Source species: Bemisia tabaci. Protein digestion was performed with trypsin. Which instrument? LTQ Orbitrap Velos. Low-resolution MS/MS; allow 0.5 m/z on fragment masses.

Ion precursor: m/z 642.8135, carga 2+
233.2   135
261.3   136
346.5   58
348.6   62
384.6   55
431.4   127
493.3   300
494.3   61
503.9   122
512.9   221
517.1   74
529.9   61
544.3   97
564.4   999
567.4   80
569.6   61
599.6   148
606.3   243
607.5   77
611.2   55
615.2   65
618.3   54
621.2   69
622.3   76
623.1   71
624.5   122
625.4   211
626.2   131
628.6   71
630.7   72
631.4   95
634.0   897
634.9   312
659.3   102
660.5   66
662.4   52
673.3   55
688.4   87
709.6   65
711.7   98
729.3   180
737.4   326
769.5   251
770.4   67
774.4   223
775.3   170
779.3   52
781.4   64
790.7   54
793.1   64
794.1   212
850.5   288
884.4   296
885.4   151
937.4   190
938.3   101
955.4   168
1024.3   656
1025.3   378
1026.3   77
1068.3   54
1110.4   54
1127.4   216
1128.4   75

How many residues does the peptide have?
10 residues in total.

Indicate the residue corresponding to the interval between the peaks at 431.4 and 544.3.
Delta = 112.9; match: leucine or isoleucine (L/I) (residue mass 113.1).

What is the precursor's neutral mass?
1283.612 Da = 2 × (m/z − 1.00728).

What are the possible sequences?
{"FLSYDDLQQR": 0.99}

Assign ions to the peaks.
233.2 a2, 261.3 b2, 431.4 y3, 493.3 b4-H2O, 494.3 b4-H2O isotope, 503.9 y8-H2O++, 512.9 y8++, 544.3 y4, 634.0 parent-H2O++, 659.3 y5, 774.4 y6, 937.4 y7, 938.3 y7 isotope, 1024.3 y8, 1025.3 y8 isotope, 1110.4 b9

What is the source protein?
non-specific serine/threonine protein kinase (BEMITA_LOCUS5752, A0A9P0C9A1), residues 491 to 500.

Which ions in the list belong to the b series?
b2 and b9.

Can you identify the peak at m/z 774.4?
m/z 774.4 is y6: the last 6 residues (DDLQQR), charge 1+.

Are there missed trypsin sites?
None present.